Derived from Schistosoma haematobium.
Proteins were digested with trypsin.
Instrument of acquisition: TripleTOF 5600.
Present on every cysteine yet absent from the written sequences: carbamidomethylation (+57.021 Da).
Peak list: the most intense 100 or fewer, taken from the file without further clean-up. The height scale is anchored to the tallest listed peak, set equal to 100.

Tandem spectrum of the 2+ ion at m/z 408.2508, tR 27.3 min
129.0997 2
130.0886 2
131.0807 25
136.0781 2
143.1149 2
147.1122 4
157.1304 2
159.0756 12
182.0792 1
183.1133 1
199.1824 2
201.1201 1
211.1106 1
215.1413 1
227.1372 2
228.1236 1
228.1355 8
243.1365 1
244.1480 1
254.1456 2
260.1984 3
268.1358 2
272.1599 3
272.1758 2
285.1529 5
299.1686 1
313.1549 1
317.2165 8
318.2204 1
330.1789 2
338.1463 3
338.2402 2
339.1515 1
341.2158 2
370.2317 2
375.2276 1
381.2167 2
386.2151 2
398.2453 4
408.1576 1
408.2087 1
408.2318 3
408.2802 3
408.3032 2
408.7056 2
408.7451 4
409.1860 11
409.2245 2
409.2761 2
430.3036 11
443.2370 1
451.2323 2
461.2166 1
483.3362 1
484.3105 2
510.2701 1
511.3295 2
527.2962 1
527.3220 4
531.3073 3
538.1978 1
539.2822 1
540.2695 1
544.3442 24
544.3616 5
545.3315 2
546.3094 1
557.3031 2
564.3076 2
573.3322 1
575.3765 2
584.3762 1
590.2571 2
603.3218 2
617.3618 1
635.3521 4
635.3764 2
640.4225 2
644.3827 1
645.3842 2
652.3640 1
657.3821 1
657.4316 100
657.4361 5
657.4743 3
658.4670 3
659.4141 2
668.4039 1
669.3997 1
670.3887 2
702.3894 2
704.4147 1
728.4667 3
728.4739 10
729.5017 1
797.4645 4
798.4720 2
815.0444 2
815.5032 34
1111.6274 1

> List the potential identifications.
SALNLGIK (0.99)

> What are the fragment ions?
657.4316 → y6
815.5032 → p
131.0807 → a2
544.3442 → y5
159.0756 → b2
430.3036 → y4
317.2165 → y3
228.1355 → internal LN
285.1529 → internal NLG
147.1122 → y1
527.3220 → y5-NH3
728.4667 → y7
272.1599 → b3
260.1984 → y2
130.0886 → y1-NH3
254.1456 → b3-H2O
341.2158 → internal LNL
299.1686 → internal ALN
669.3997 → b7
539.2822 → b6-NH3
652.3640 → b7-NH3
318.2204 → y3 isotope

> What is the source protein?
Phosphoglucomutase-2 (PGM2, A0A922S545), residues 286 to 293; it is shared, with other genes numbering 1.

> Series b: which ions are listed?
b2, b3 and b7.

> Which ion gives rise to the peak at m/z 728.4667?
Ion: y7. m/z: 728.4667. Corresponds to the last 7 residues (ALNLGIK), charge 1+.

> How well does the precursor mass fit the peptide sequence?
m/z calculated: 408.2529. Resulting error: -5.2 ppm.